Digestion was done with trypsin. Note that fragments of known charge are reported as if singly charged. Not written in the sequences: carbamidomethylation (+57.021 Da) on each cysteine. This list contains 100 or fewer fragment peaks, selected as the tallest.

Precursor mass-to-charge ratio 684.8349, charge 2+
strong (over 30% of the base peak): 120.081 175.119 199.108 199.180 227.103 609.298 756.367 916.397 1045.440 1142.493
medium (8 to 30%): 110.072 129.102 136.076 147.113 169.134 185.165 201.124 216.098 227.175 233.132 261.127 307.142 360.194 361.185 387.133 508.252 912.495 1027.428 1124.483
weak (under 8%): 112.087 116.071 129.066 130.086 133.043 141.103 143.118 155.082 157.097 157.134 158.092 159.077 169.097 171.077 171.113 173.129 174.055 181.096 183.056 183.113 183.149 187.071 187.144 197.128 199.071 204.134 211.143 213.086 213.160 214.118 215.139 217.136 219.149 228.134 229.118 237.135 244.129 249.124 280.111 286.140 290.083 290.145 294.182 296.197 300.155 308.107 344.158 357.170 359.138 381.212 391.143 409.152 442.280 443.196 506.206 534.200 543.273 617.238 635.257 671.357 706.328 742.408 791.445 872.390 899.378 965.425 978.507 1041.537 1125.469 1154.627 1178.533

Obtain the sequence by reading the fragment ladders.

The precursor, m/z 684.8349 with charge state 2+, has neutral mass 1367.655 Da.

y ladder, starting at 19.018 for water plus a proton, read from the C-terminus:
y1 175.119: +156.101 = R
y2 290.145: +115.026 = D
y3 361.185: +71.040 = A
y4 508.252: +147.067 = F
y5 609.298: +101.046 = T
y6 756.367: +147.069 = F
y7 916.397: +160.030 = C(+57.02)
y8 1045.440: +129.043 = E
y9 1142.493: +97.053 = P
Gap from the last y ion to MH+: 226.17 = possibly L/I + L/I

Partial sequence: [226.17 Da]PECFTFADR.

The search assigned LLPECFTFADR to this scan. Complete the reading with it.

226.17 Da is LL, whose residues add up to 226.168.
The peptide's calculated mass is 1367.654 Da.

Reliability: secure
What each peak is:
112.087  R-NH3 immonium
120.081  F immonium
133.043  C(cam) immonium
158.092  y1-NH3
159.077  int AD-CO
175.119  y1
183.149  int LP-CO
187.071  int AD
199.108  int PE-CO
199.180  a2
211.143  int LP
227.103  int PE
227.175  b2
249.124  int FT
280.111  int CF-CO
290.083  int EC
290.145  y2
308.107  int CF
344.158  y3-NH3
361.185  y3
387.133  int PEC
391.143  int CFT-H2O
409.152  int CFT
508.252  y4
534.200  int PECF
609.298  y5
756.367  y6
899.378  y7-NH3
916.397  y7
1027.428  y8-H2O
1045.440  y8
1124.483  y9-H2O
1125.469  y9-NH3
1142.493  y9